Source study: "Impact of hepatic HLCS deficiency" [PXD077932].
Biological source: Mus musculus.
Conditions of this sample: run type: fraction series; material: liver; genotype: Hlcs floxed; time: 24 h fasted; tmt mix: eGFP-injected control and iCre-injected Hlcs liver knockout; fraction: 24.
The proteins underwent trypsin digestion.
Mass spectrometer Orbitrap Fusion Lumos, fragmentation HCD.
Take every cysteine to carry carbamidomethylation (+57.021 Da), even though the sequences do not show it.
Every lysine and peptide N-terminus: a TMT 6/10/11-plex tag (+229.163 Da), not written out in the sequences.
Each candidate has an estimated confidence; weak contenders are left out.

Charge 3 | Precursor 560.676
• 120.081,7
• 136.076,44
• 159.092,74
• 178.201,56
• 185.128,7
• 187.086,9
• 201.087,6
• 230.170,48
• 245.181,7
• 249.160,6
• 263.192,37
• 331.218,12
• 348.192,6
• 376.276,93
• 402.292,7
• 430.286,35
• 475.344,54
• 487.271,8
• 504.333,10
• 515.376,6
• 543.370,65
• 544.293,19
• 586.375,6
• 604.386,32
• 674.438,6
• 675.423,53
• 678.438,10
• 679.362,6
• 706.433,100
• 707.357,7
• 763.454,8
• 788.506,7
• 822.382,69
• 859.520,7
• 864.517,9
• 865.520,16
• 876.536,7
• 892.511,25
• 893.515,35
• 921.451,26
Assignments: 376.276 y_1, 475.344 y_2, 604.386 y_3, 675.423 y_4, 788.506 y_5, 331.218 b_1, 430.286 b_2, 543.370 b_3, 706.433 b_4, 892.511 b_5, 586.375 y_3-H2O, 402.292 a_2, 515.376 a_3, 678.438 a_4, 864.517 a_5, 185.128 int(LA), 201.087 int(AE), 136.076 imm. Y, 159.092 imm. W, 230.170 intact tag
Possible sequences:
1. TVIYWLAEVK, 0.99
Modified residues: only the fixed ones | Formula: C76[13C]8H132N14[15N]2O19 | Calculated mass: 1679.0064 Da | Matched intensity: 66% | Backbone bonds with an ion: 9 of 9 | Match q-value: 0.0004 | Source protein: Bis(5'-nucleosyl)-tetraphosphatase [asymmetrical] (Nudt2, P56380) | Neutral mass: 1679.006 Da | Residues the ladder does not order: none